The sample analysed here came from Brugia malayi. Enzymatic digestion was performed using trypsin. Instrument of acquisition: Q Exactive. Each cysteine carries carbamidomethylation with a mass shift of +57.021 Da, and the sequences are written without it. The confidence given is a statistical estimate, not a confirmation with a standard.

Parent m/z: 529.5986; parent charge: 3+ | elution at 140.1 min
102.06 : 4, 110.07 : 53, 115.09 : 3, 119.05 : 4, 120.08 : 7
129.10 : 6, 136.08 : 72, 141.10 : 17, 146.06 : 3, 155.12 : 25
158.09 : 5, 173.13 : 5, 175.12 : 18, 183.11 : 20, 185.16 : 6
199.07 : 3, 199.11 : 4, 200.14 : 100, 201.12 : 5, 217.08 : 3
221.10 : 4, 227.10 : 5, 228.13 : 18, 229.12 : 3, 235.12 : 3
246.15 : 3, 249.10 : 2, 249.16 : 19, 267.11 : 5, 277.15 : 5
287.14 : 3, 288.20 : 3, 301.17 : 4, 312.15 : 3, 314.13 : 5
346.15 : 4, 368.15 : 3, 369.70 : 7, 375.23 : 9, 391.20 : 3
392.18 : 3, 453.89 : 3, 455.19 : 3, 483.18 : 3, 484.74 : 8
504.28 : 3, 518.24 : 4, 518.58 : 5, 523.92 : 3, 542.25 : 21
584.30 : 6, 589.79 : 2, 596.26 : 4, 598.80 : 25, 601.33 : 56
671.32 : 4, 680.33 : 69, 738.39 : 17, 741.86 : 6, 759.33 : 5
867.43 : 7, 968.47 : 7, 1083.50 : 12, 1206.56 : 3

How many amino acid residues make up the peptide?
13 amino acid residues.

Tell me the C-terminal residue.
Arginine, written R.

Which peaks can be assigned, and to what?
102.06  immonium E
110.07  immonium H
136.08  immonium Y
158.09  y1-NH3
173.13  int(SL-CO)
175.12  y1
183.11  int(SL-H2O)
199.07  int(DT-H2O)
199.11  int(PE-CO)
200.14  a2
201.12  int(SL)
217.08  int(DT)
227.10  int(PE)
228.13  b2
229.12  int(LD)
235.12  int(HP)
249.10  int(EH-H2O)
249.16  int(IY-CO)
267.11  int(EH)
277.15  int(IY)
288.20  y2
301.17  y5(2+)
314.13  int(PES)
368.15  int(TEH)
369.70  y6(2+)
375.23  y3
391.20  b3
392.18  int(YLD)
453.89  y11(3+)
483.18  int(DTEH)
484.74  y8(2+)
504.28  b4
523.92  prec-NH3(3+)
542.25  b9(2+)
584.30  y5-NH3
589.79  y10-H2O(2+)
598.80  y10(2+)
601.33  y5
671.32  y11-H2O(2+)
680.33  y11(2+)
738.39  y6
867.43  y7
968.47  y8
1083.50  b9

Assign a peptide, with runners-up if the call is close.
NIYLDTEHPESLR
Match probability: 0.99